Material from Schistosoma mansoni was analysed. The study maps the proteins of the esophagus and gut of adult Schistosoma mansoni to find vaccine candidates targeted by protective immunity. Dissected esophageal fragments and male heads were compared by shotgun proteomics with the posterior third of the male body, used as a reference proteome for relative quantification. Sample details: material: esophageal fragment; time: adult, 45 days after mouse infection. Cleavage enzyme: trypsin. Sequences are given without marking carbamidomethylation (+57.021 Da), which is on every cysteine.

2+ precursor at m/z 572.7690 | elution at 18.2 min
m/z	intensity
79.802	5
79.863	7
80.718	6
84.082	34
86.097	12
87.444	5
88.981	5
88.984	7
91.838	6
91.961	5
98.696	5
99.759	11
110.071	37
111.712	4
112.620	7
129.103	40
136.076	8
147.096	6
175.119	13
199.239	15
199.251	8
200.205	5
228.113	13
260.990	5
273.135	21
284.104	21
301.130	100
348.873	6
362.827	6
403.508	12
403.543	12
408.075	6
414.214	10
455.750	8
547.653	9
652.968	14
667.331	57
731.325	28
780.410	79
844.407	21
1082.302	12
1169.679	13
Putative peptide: YHLGM(ox)SHQR (90%)
Modified residues: oxidation on M5
Monoisotopic mass: 1143.5244 Da
Precursor mass error: -0.8 ppm
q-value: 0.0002
Source protein: 2-oxoglutarate dehydrogenase complex component E1 (A0A3Q0KF78)
Protein positions: 332-340
Protein's organism: Schistosoma mansoni
Precursor neutral mass: 1143.523 Da
Stretches of unproven order: Y1-H2, G4-Q8
Annotation: 86.097 -> imm L/I, 110.071 -> imm H, 136.076 -> imm Y, 175.119 -> y(1), 273.135 -> a(2), 301.130 -> b(2), 414.214 -> b(3), 667.331 -> y(6)-CH4SO, 731.325 -> y(6), 780.410 -> y(7)-CH4SO, 844.407 -> y(7)